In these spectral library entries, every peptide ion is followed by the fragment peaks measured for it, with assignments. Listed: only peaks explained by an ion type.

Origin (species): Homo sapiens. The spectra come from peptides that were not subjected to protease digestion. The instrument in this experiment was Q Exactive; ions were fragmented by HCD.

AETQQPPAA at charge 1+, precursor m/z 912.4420
355.197; 100.0 y4
258.145; 8.5 y3
558.252; 7.1 b5
358.172; 4.8 internal-TQQ
230.113; 3.8 internal-TQ
540.240; 3.4 b5-H2O
655.305; 3.1 b6
412.182; 2.5 b4-H2O
257.125; 2.2 internal-QQ
201.087; 2.1 b2
430.192; 2.0 b4
483.255; 1.9 y5
541.226; 1.6 b5-NH3
823.395; 1.2 b8
266.150; 1.2 internal-PPA
302.134; 1.2 b3
466.231; 1.1 y5-NH3
637.292; 1.1 b6-H2O
Conf.: 99%

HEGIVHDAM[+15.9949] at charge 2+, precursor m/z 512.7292
110.072; 100.0 immonium H
394.688; 41.3 b7²⁺
86.097; 39.5 immonium L/I
267.109; 28.9 b2
166.053; 27.1 y1
536.284; 19.6 b5
430.207; 16.7 b8²⁺
758.348; 15.8 y7
489.177; 15.0 y4
503.728; 14.8 parent-H2O²⁺
102.055; 14.5 immonium E
84.045; 13.3 immonium E-H2O
173.092; 13.2 y2-CH4SO
237.090; 12.5 y2
239.113; 12.2 a2
887.392; 10.5 y8
72.082; 10.4 immonium V
437.215; 8.7 b4
Conf.: 99%

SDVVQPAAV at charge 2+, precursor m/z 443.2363
72.081; 100.0 immonium V
70.066; 70.9 immonium P
118.086; 52.6 y1
302.134; 33.0 b3
189.123; 31.7 y2
357.213; 28.8 y4
529.262; 23.4 b5
401.202; 15.9 b4
240.134; 14.5 internal-PAA
203.066; 11.1 b2
84.045; 8.9 immonium Q-NH3
101.071; 7.7 immonium Q
697.349; 5.1 b7
175.071; 4.9 a2
Conf.: 99%

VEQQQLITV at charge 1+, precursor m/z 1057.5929
726.377; 100.0 b6
613.293; 48.4 b5
839.462; 40.7 b7
368.156; 38.7 internal-EQQ-H2O
709.352; 32.0 b6-NH3
485.234; 27.3 b4
357.176; 24.0 b3
385.181; 21.1 internal-QQQ
822.437; 20.6 b7-NH3
708.367; 19.8 b6-H2O
370.208; 16.5 internal-QQL
355.233; 14.1 internal-QLI
498.266; 13.8 internal-QQQL
86.097; 13.4 immonium L/I
821.452; 13.1 b7-H2O
229.118; 12.6 b2
698.382; 12.2 a6
483.292; 11.9 internal-QQLI
596.265; 11.8 b5-NH3
101.071; 10.9 immonium Q
386.167; 10.6 internal-EQQ
514.226; 9.9 internal-EQQQ
940.509; 9.2 b8
811.468; 9.0 y7-H2O
595.281; 8.2 b5-H2O
922.500; 8.1 b8-H2O
Conf.: 99%